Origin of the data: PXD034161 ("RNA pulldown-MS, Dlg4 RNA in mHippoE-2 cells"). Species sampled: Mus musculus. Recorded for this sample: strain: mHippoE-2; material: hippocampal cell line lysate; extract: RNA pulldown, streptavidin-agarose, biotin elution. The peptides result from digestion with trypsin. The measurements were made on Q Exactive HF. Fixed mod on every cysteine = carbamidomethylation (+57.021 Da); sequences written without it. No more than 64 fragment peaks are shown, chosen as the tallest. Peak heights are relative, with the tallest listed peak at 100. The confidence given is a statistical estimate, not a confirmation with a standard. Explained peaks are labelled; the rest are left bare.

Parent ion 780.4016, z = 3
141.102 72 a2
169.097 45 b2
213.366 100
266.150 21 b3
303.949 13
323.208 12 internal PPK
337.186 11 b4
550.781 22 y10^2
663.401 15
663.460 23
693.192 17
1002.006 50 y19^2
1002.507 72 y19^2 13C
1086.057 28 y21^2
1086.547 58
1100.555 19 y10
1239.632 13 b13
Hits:
  APPAPPKPEPGEAPGVAQCMPLK (60%)